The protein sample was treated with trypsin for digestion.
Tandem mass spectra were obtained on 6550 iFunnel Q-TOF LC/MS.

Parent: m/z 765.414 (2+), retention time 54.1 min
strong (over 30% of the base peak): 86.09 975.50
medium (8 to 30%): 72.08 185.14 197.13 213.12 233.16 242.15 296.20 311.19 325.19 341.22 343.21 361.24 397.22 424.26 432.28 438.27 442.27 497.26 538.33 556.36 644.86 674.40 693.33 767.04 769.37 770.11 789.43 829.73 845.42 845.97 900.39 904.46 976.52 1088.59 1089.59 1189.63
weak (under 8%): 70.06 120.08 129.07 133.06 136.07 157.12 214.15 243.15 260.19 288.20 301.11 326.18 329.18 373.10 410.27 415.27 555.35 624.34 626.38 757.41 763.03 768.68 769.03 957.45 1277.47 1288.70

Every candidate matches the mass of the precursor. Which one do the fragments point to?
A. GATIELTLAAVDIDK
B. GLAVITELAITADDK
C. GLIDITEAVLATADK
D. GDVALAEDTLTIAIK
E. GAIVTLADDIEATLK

Answer: E
Matching the b and y ions to the spectrum gives 1 for A, 7 for B, 0 for C, 1 for D and 17 for E.

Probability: 90%
Explained peaks: 72.08 is imm. V | 86.09 is imm. L/I | 129.07 is b(2) | 214.15 is a(3) | 242.15 is b(3) | 260.19 is y(2) | 341.22 is b(4) | 361.24 is y(3) | 424.26 is b(5)-H2O | 432.28 is y(4) | 442.27 is b(5) | 555.35 is b(6) | 626.38 is b(7) | 644.86 is y(12)^2 | 674.40 is y(6) | 789.43 is y(7) | 904.46 is y(8) | 975.50 is y(9) | 1088.59 is y(10) | 1189.63 is y(11) | 1288.70 is y(12)